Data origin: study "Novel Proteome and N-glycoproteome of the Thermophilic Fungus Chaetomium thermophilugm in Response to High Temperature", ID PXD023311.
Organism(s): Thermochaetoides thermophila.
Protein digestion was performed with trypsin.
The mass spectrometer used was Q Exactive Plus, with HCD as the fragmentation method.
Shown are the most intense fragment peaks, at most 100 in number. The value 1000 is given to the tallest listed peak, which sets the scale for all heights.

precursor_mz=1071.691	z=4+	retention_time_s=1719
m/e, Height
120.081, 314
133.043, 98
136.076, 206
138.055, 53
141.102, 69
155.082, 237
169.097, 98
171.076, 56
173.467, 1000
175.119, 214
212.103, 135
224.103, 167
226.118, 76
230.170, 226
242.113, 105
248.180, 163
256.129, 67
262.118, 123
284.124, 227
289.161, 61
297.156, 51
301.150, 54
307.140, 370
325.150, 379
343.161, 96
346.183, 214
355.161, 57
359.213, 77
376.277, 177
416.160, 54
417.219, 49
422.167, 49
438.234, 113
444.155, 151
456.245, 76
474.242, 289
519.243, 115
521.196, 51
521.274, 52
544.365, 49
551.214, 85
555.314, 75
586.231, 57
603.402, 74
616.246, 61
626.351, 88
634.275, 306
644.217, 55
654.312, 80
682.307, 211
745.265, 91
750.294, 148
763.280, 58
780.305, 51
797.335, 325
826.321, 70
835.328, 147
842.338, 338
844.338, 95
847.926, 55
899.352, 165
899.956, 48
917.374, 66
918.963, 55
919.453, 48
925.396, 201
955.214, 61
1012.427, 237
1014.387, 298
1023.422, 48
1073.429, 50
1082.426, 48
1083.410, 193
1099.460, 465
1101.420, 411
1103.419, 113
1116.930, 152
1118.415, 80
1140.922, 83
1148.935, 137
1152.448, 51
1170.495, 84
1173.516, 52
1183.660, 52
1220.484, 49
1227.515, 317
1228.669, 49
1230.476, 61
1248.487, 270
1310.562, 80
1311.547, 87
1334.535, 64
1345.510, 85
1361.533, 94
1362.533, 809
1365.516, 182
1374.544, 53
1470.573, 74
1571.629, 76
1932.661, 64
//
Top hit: (tmt)-EC(cam)YC(cam)GN(deam)SFNPGSTLVAPGEC(cam)SMTC(cam)M(ox)GASSQYC(cam)GAGNR - 80% / (tmt)-EC(cam)YC(cam)GN(deam)SFNPGSTLVAPGEC(cam)SM(ox)TC(cam)MGASSQYC(cam)GAGNR - 20%
From protein: Glyoxal oxidase-like protein (CTHT_0053960, G0SBL0); Location: 313-349; Protein's organism: Chaetomium thermophilum
Peak annotations under the best match: 175.12 (y1); 289.16 (y2); 346.18 (y3); 417.22 (y4); 474.24 (y5); 634.28 (y6); 797.34 (y7); 925.40 (y8); 1012.43 (y9); 1099.46 (y10); 1170.50 (y11); 1227.52 (y12); 1374.54 (y13); 1148.94 (y21²⁺); 359.21 (b1); 519.24 (b2); 682.31 (b3); 842.34 (b4); 899.35 (b5); 1014.39 (b6); 1101.42 (b7); 1248.49 (b8); 1362.53 (b9); 780.31 (y7-NH3); 1082.43 (y10-NH3); 1310.56 (y13-CH4SO); 1571.63 (y15-CH4SO); 1116.93 (y21-CH4SO²⁺); 1083.41 (b7-H2O); 1230.48 (b8-H2O); 1345.51 (b9-NH3); 654.31 (a3); 1073.43 (a7); 1220.48 (a8); 1334.54 (a9); 141.10 (int. AP-CO); 155.08 (int. PG); 169.10 (int. AP); 212.10 (int. NP); 224.10 (int. PGS-H2O); 226.12 (int. APG); 242.11 (int. PGS); 262.12 (int. FN); 284.12 (int. PGE); 343.16 (int. PGST); 355.16 (int. APGE); 444.16 (int. PGEC(cam)); 456.25 (int. PGSTL); 555.31 (int. PGSTLV); 120.08 (imm(F)); 133.04 (imm(C(cam))); 136.08 (imm(Y)); 230.17 (intact tag)